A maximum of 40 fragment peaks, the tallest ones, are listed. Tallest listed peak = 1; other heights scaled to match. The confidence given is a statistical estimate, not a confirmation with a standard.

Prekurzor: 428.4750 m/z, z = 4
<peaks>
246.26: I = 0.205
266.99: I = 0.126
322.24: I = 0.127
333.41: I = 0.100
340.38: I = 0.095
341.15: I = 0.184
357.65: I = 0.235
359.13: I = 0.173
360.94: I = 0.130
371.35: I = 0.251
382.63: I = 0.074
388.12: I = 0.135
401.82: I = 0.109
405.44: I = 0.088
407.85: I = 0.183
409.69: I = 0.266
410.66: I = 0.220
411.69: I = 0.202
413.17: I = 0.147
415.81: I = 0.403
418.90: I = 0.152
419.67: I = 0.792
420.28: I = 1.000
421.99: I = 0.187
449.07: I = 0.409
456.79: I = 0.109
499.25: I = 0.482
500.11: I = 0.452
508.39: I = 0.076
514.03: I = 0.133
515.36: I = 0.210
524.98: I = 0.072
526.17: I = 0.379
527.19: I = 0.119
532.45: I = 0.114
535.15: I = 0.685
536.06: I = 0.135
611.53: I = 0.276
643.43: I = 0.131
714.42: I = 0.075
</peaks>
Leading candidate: NRDEQATWRPGKPR
Confidence: 0.90
Modified residues: none
Theoretical neutral mass: 1709.8710 Da
Intensity explained: 26%
Neutral mass: 1709.871 Da
Stretches of unproven order: N1-E4, W8-R14
Interpreted peaks: 535.15 (y9²⁺), 499.25 (y8²⁺), 449.07 (y7²⁺), 357.65 (b6²⁺), 515.36 (b4), 643.43 (b5), 322.24 (b5²⁺), 333.41 (y8³⁺), 714.42 (b6)

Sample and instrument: In terms of species, the sample is from Selaginella moellendorffii. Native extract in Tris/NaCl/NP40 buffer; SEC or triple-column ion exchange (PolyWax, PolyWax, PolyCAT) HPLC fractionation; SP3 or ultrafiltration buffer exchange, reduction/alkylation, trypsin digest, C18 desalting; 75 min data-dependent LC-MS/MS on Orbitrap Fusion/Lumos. The sample: run type: fraction series; material: green tissue; extract: native protein extract, size exclusion chromatography; fraction: SEC fraction 12. The proteins had been digested by trypsin. The data come from Orbitrap Fusion Lumos. Fragment m/z values are accurate only to about 0.5.